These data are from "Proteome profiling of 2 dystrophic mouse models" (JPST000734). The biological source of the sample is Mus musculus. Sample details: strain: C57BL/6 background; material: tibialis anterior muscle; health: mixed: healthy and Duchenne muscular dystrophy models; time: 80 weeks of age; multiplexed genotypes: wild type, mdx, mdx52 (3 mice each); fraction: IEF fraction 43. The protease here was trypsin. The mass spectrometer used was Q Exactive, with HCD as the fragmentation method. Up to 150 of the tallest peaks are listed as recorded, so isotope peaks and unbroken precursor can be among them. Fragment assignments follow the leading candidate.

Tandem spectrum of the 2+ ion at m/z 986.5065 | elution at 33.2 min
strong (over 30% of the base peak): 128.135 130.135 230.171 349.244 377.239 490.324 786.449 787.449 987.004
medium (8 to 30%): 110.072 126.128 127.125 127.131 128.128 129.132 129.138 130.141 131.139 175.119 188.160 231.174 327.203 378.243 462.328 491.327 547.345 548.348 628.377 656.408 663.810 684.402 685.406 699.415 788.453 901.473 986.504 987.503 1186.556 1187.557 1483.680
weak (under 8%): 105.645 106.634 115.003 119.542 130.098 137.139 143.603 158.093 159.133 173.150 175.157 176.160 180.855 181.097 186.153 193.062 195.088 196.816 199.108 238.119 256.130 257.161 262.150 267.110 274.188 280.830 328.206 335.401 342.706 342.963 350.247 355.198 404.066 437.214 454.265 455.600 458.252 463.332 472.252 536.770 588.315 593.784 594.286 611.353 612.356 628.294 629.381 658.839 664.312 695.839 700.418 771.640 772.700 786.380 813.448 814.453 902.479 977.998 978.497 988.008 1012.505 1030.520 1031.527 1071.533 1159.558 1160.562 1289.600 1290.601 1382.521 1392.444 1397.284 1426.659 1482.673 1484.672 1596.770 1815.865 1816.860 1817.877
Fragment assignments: 110.072 imm. H, 126.128 reporter, 127.125 reporter, 127.131 reporter, 128.128 reporter, 128.135 reporter, 129.132 reporter, 129.138 reporter, 130.135 reporter, 130.141 reporter, 131.139 reporter, 158.093 y1-NH3, 175.119 y1, 181.097 int. PT-H2O, 195.088 int. GH, 199.108 int. PT, 230.171 tag ion, 231.174 tag ion M+1, 238.119 int. SAP-H2O, 256.130 int. SAP, 257.161 y2-NH3, 267.110 int. HE, 274.188 y2, 349.244 a1, 350.247 a1 M+1, 355.198 int. PTGV, 377.239 b1, 378.243 b1 M+1, 437.214 int. IGHE, 454.265 int. PTGVV, 462.328 a2, 463.332 a2 M+1, 490.324 b2, 491.327 b2 M+1, 547.345 b3, 548.348 b3 M+1, 593.784 b8²⁺, 611.353 y6-NH3, 612.356 y6-NH3 M+1, 628.294 b9-H2O²⁺, 628.377 y6, 629.381 y6 M+1, 656.408 a4, 663.810 b10-H2O²⁺, 664.312 b10-H2O²⁺ M+1, 684.402 b4, 699.415 y7, 700.418 y7 M+1, 786.449 y8, 787.449 y8 M+1, 788.453 y8 M+2, 813.448 b5, 814.453 b5 M+1, 901.473 y9, 902.479 y9 M+1, 977.998 precursor-NH3²⁺, 978.497 precursor-NH3²⁺ M+1, 986.504 precursor²⁺, 1012.505 y10-H2O, 1030.520 y10, 1031.527 y10 M+1, 1071.533 b7, 1159.558 y11, 1160.562 y11 M+1, 1186.556 b8, 1187.557 b8 M+1, 1482.673 y14, 1483.680 y14 M+1, 1484.672 y14 M+2
Matches:
1. (+229.16)-FIGHEEEDSAPTGVVR - near certain, 99%
Modifications: a TMT 6/10/11-plex tag on the N-terminus
Elemental formula: C83[13C]4H135N22[15N]O29
Monoisotopic mass: 1970.9901 Da
Cleavages seen: 12 of 15
Protein match: Immunity-related GTPase family M protein 3 (Igtp, Q9DCE9)
Position in protein: 106-121
Protein's organism: Mus musculus
Measured neutral mass: 1970.998 Da
Order taken from the database: P11-V14